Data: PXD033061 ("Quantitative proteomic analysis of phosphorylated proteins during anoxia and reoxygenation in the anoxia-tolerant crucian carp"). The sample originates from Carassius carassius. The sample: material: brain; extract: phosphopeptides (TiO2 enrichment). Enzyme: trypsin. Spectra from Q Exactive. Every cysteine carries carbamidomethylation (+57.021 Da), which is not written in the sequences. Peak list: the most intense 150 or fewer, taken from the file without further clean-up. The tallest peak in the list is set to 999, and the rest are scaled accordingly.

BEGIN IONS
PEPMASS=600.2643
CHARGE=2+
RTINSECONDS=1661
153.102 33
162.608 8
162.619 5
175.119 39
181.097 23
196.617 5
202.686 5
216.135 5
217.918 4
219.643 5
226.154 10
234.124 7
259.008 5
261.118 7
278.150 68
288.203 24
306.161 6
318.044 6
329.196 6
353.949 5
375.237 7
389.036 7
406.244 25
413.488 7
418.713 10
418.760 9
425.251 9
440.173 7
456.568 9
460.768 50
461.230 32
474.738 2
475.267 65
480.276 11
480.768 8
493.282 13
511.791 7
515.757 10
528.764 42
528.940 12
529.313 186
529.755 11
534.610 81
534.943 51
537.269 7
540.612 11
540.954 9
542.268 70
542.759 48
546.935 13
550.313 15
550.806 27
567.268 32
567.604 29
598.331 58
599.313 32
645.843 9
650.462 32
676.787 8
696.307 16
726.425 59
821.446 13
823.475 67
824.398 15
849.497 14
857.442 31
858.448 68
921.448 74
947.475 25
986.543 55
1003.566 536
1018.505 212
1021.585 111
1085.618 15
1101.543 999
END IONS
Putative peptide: T[+79.9663]PPKS[+79.9663]PGSLR [almost certain]
Mods: phosphorylation on T1 and phosphorylation on S5
Elemental formula: C45H80N14O20P2
Monoisotopic mass: 1198.5149 Da
Explained intensity: 26%
Bond coverage: 8 of 9
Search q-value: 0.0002
Measured neutral mass: 1198.514 Da
Assigned peaks:
| m/z | ion |
|---|---|
| 175.12 | y1 |
| 181.10 | b2-H3PO4 |
| 278.15 | b3-H3PO4 |
| 288.20 | y2 |
| 375.24 | y3 |
| 406.24 | b4-H3PO4 |
| 460.77 | y9-H3PO4²⁺ |
| 461.23 | y8²⁺ |
| 529.31 | y5 |
| 598.33 | y6-H3PO4 |
| 696.31 | y6 |
| 726.43 | y7-H3PO4 |
| 823.48 | y8-H3PO4 |
| 824.40 | y7 |
| 921.45 | y8 |
| 1018.51 | y9 |